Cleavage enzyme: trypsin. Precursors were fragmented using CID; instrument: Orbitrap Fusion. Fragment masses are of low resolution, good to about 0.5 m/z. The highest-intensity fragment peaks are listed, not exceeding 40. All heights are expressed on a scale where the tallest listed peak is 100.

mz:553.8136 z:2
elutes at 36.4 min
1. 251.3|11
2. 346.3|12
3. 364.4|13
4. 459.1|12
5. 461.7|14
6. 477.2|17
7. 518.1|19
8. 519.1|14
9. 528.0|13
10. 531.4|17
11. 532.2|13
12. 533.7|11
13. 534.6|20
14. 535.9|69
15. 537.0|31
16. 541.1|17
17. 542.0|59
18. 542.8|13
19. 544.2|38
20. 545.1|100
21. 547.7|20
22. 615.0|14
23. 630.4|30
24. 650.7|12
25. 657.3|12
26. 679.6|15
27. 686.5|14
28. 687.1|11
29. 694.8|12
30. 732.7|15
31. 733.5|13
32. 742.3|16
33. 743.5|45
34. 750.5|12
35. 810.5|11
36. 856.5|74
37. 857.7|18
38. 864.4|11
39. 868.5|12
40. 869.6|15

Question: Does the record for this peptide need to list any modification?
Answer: Yes, it bears a heavy SILAC label on R10.

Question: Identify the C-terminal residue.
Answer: R, arginine.

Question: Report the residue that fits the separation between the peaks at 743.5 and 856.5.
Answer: The gap equals 113.0 and corresponds to leucine or isoleucine (L/I), which has a residue mass of 113.1.

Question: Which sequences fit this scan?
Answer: HLIIGVSSDR[+10.0083] (firm)

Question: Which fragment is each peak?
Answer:
- 251.3: b2
- 346.3: b3-H2O
- 364.4: b3
- 534.6: b5
- 545.1: prec-H2O++
- 630.4: y6
- 743.5: y7
- 856.5: y8
- 857.7: y8 iso1

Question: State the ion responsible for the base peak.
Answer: Assignment for m/z 545.1: prec-H2O++, i.e. the whole peptide after loss of water.

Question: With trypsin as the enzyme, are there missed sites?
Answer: None were missed.

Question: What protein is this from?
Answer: ATP synthase F(1) complex subunit gamma, mitochondrial (Atp5f1c, Q91VR2), residues 91 to 100.

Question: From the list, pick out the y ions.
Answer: y6, y7 and y8.